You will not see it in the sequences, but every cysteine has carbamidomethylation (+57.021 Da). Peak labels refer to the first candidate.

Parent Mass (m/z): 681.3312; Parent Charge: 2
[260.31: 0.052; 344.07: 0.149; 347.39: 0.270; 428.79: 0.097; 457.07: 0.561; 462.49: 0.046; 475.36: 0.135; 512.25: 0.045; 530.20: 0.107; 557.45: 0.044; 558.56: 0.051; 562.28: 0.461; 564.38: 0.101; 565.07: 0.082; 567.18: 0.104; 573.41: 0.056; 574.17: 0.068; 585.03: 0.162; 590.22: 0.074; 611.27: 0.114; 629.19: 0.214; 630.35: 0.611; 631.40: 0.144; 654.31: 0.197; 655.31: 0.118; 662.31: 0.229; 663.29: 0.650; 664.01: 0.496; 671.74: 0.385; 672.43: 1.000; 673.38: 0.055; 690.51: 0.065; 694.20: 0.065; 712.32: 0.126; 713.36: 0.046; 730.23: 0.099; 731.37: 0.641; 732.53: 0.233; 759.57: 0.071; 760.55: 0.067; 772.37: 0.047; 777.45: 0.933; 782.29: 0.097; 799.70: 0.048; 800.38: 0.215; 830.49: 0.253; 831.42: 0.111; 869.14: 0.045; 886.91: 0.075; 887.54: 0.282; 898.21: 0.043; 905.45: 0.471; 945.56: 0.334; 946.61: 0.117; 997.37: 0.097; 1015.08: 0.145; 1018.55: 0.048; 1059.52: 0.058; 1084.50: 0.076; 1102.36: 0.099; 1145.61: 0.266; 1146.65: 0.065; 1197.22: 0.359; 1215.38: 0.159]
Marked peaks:
- 260.31: y2
- 344.07: b3
- 347.39: y3
- 457.07: b4
- 475.36: y4
- 562.28: y5
- 567.18: b5-H2O
- 585.03: b5
- 654.31: b6-H2O
- 672.43: prec-H2O++
- 690.51: y6
- 759.57: y7-H2O
- 772.37: a7
- 777.45: y7
- 782.29: b7-H2O
- 800.38: b7
- 869.14: b8-H2O
- 887.54: b8 or y8-H2O
- 905.45: y8
- 997.37: b9-H2O
- 1018.55: y9
- 1084.50: b10-H2O
- 1102.36: b10
- 1215.38: b11
Match: [Formyl]-AEDLQSQSQSLK (0.90)
Observed mass: 1360.648 Da

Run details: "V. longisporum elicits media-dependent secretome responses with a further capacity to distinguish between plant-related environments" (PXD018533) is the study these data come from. The specimen is from Verticillium longisporum. Recorded for this sample: strain: Vl43; material: culture supernatant (exoproteome); medium: simulated xylem medium; time: 4 days in test medium after 4 days pre-culture. The sample was digested using trypsin. MS2 spectra: CID, acquired on LTQ Orbitrap Velos. Low-resolution MS/MS; allow 0.5 m/z on fragment masses.